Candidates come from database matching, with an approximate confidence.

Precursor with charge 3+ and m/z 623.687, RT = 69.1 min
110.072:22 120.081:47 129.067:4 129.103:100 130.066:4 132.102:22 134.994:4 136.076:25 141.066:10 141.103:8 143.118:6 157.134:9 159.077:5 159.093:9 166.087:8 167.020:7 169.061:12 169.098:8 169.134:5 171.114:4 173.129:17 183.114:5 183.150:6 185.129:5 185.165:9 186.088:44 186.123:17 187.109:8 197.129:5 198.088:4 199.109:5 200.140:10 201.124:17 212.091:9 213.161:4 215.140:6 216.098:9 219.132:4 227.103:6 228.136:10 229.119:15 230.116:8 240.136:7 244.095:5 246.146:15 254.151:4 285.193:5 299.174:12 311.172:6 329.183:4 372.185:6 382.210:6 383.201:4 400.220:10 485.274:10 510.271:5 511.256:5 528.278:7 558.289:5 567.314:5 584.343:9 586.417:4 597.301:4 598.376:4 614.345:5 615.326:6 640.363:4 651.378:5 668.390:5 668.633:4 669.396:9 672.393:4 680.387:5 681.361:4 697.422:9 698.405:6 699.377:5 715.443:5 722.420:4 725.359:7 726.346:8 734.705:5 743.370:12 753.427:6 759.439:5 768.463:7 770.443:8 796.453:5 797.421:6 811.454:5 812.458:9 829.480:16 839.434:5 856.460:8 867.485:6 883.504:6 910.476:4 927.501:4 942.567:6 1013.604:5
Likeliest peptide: ANLTQSQIALNEKLVNL
Match probability: 0.99
Formula: C81H141N23O27
Monoisotopic mass: 1868.0367 Da
Backbone bonds with an ion: 11 of 16
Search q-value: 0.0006
Protein match: Eukaryotic translation initiation factor 3 subunit F (EIF3F, O00303)
Residues: 341-357
Measured neutral mass: 1868.039 Da
Order taken from the database: A1-N2, S6-Q7, E12-V15
Annotation:
y1 132.10
b2-NH3 169.06
b2 186.09
y2-H2O 228.14
y2-NH3 229.12
y2 246.15
b3 299.17
internal NLT-H2O 311.17
internal NLT 329.18
b4-H2O 382.21
b4 400.22
internal LNEK 485.27
b5-H2O 510.27
b5-NH3 511.26
b5 528.28
b6-H2O 597.30
y6-H2O 697.42
y6-NH3 698.41
y6 715.44
b7-H2O 725.36
b7-NH3 726.35
b7 743.37
b15^2 812.46
y7 829.48
b8-NH3 839.43
b8 856.46
b9 927.50
y8 942.57
y9 1013.60

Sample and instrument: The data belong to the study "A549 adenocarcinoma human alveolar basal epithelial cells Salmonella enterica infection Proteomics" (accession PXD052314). Species in the dataset: Escherichia coli and Homo sapiens. Recorded for this sample: strain: A549; material: cells. The workflow contained no protease digestion step. Measured on Orbitrap Exploris 480 (HCD).